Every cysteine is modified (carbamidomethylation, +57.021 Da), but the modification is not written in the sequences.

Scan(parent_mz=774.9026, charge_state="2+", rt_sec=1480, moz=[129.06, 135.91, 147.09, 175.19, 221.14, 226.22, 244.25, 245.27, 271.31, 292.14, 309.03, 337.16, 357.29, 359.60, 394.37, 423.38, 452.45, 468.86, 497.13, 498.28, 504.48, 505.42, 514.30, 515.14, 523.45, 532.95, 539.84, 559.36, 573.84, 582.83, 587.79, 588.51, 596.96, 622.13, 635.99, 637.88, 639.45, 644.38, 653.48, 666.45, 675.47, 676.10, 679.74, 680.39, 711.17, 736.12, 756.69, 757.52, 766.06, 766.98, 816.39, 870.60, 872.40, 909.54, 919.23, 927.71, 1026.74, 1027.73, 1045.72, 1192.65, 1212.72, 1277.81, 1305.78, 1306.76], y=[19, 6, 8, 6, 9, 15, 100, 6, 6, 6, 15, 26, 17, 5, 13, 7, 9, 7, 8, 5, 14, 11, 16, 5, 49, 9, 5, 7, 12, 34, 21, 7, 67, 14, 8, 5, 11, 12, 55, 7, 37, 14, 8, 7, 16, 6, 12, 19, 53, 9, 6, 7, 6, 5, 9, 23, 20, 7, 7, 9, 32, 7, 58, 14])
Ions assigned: b2 = 129.06, y1 = 147.09, y2-H2O = 226.22, y2 = 244.25, b4 = 337.16, y3 = 357.29, b5 = 394.37, y4 = 504.48, b6 = 523.45, b12^2 = 596.96, b13^2 = 653.48, y12-H2O^2 = 666.45, y12^2 = 675.47, y13^2 = 711.17, parent-H2O^2 = 766.06, b9 = 816.39, y7 = 870.60, y8-H2O = 909.54, y8 = 927.71, y9 = 1026.74, b11 = 1045.72, b12 = 1192.65, y11 = 1212.72, a13 = 1277.81, b13 = 1305.78, b13 iso1 = 1306.76
What it could be:
1. GAAHGEVGHTQFLPK - 99%
Mods: none
Precursor mass error: +4.0 ppm
Stretches of unproven order: G1-A2, T10-Q11

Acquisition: The sample analysed here came from Methylorubrum extorquens PA1. Sample details: strain: PA1; material: bacterial cells. The peptides come from proteins digested with trypsin. Measured on Orbitrap Fusion (HCD). The fragment scans are low resolution (about ±0.5 m/z).